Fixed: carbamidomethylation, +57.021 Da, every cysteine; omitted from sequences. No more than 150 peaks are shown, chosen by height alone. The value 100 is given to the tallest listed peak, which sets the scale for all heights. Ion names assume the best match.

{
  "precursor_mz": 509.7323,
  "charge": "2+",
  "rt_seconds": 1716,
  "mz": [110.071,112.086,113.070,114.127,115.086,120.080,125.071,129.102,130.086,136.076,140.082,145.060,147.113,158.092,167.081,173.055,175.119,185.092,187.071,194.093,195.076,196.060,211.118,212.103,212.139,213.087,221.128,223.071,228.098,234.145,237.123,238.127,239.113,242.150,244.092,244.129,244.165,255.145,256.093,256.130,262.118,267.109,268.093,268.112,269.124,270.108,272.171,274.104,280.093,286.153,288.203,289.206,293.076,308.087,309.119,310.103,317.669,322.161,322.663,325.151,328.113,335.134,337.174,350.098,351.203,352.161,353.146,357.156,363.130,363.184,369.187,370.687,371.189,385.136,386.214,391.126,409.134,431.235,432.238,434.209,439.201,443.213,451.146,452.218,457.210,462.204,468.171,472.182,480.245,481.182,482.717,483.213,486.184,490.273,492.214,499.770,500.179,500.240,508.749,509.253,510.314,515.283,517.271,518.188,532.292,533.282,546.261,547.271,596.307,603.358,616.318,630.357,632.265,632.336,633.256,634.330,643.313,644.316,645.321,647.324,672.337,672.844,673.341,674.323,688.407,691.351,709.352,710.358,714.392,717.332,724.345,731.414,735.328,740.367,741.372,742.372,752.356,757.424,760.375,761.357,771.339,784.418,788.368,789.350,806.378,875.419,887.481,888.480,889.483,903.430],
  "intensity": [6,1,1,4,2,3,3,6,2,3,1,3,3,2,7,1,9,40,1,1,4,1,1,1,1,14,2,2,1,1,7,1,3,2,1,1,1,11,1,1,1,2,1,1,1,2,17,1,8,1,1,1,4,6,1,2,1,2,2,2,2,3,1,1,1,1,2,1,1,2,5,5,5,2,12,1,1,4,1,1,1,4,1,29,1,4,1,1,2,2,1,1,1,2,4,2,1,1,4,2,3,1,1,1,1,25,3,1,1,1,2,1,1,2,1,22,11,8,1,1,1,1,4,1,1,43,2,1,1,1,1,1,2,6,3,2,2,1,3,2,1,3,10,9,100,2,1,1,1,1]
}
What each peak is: 175.12 y1 +R, 272.17 y2 +P, 386.21 y3 +N, 533.28 y4 +F, 634.33 y5 +T, 317.67 y5(2+), 691.35 y6 +G, 806.38 y7 +N[+0.9840], 903.43 y8 +P, 452.22 y8(2+), 213.09 b2 +DP, 328.11 b3 +N[+0.9840], 385.14 b4 +G, 486.18 b5 +T, 633.26 b6 +F, 158.09 y1-NH3, 255.15 y2-NH3, 369.19 y3-NH3, 616.32 y5-H2O, 673.34 y6-H2O, 674.32 y6-NH3, 337.17 y6-H2O(2+), 788.37 y7-H2O, 789.35 y7-NH3, 443.21 y8-H2O(2+), 195.08 b2-H2O, 310.10 b3-H2O, 468.17 b5-H2O, 185.09 a2, 145.06 N[+0.9840]G-CO internal, 173.06 N[+0.9840]G internal, 212.10 NP internal, 256.09 N[+0.9840]GT-H2O internal, 262.12 FN internal, 270.11 PN[+0.9840]G internal, 274.10 N[+0.9840]GT internal, 632.27 PN[+0.9840]GTFN internal, 112.09 immonium R-NH3, 120.08 immonium F
Peptide matches:
1) DPN[+0.9840]GTFNPR, 99%
PTMs: deamidation on N3 | Elemental formula: C43H63N13O16 | Calculated mass: 1017.4516 Da | Bond coverage: 8 of 8 | Protein match: 1-phosphatidylinositol 4,5-bisphosphate phosphodiesterase delta-1 (PLCD1, P51178) | Taxon: Homo sapiens | Order not fixed by the main ion series: none

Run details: Taxonomy: Homo sapiens. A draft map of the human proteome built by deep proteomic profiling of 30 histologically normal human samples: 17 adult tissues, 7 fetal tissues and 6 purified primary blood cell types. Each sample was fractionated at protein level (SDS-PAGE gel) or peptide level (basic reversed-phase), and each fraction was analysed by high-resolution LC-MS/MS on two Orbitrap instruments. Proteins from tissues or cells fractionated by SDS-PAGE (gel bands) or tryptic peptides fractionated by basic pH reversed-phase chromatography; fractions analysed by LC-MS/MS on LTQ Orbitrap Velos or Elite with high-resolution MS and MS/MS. Sample conditions: clinical group: histologically normal; time: adult; material: spinal cord; extract: basic reversed-phase peptide fractionation; method: basic reversed-phase fractionation, LTQ Orbitrap Elite; fraction: 15. Digest: trypsin. Acquired with HCD fragmentation.